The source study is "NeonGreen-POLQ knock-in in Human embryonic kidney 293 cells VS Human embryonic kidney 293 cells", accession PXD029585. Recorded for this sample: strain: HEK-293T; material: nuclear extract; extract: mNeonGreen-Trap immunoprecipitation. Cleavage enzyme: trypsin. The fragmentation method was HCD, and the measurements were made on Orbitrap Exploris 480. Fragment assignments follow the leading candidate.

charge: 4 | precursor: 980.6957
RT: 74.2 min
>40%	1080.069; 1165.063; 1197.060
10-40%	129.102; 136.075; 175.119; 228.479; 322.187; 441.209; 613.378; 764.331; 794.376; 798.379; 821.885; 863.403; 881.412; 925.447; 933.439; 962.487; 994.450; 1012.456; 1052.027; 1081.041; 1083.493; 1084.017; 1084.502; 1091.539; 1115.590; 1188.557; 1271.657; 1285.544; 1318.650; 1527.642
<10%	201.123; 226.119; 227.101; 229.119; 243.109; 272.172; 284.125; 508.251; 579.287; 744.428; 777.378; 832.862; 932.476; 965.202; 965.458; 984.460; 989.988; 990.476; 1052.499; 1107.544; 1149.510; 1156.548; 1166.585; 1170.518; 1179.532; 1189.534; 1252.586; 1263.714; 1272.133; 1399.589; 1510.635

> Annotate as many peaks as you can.
  175.12 y1 +R
  613.38 y5
  744.43 y6 +M
  962.49 y8 +SM
  1091.54 y9 +E
  1318.65 y11 +NL
  925.45 y16^2
  1084.02 y19^2 +GM(ox)I
  1197.06 y21^2 +PE
  798.38 y21^3
  322.19 b3 +ALH
  508.25 b5 +GE
  579.29 b6 +A
  794.38 b8 +TN
  881.41 b9 +S
  441.21 b9^2
  1012.46 b10 +M
  1083.49 b11 +A
  1170.52 b12 +S
  1285.54 b13 +D
  1399.59 b14 +N
  1527.64 b15 +Q
  764.33 b15^2
  1165.06 y21-64^2
  1188.56 y21-17^2
  1252.59 y22-17^2
  863.40 b9-18
  994.45 b10-18
  1510.64 b15-17
  984.46 a10
  201.12 int(IS)
  226.12 int(QP)
  227.10 int(PE)
  229.12 int(LD)
  243.11 int(NQ)
  284.13 int(PEG)
  1084.50 b11 13C

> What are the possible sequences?
ALHGEATNSMASDNQPEGM(ox)ISESLDNLESMMPNKVR, probability 98%

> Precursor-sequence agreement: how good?
The error is +1.1 ppm, given a calculated m/z of 980.6946.

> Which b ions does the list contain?
b3, b5, b6, b8, b9, b10, b11, b12, b13, b14 and b15.

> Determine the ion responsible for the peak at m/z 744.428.
The peak at m/z 744.428 belongs to y6, i.e. the last 6 residues (MPNKVR), charge 1+.

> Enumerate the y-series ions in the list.
y1, y5, y6, y8, y9, y11, y16, y19 and y21.